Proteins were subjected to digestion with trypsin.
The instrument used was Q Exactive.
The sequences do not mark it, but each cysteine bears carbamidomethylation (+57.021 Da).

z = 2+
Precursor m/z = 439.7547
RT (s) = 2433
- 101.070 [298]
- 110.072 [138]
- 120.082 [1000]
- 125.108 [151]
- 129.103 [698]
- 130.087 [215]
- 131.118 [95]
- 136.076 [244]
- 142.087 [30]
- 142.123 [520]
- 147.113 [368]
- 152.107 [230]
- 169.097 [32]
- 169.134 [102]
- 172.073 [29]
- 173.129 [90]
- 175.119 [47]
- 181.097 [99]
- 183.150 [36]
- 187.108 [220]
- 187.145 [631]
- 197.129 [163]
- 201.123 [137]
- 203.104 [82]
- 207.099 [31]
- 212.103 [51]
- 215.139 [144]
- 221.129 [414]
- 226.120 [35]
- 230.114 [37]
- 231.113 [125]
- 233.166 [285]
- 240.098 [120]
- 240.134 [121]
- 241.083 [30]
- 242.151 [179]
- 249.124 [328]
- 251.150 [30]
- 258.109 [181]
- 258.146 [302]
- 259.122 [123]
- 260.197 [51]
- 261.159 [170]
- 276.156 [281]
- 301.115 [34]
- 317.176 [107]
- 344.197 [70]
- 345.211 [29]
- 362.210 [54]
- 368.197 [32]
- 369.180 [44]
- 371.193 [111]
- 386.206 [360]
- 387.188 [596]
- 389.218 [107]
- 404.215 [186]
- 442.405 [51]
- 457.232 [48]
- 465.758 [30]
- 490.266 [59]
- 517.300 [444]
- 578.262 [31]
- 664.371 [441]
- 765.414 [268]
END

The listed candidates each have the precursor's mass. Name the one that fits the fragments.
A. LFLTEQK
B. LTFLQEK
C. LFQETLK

Answer: B

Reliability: 0.99
Marked peaks:
120.08,immonium F
129.10,y1-H2O
187.15,a2
387.19,y3-NH3
517.30,y4
664.37,y5
221.13,internal TF-CO
147.11,y1
386.21,y3-H2O
249.12,internal TF
258.15,y2-H2O
101.07,immonium Q
233.17,internal FL-CO
276.16,y2
765.41,y6
130.09,y1-NH3
404.22,y3
258.11,internal QE
242.15,internal LQ
261.16,internal FL
197.13,b2-H2O
215.14,b2
231.11,internal TF-H2O
240.10,internal QE-H2O
371.19,internal LQE
389.22,internal FLQ
344.20,b3-H2O
490.27,internal TFLQ
362.21,b3
230.11,internal QE-CO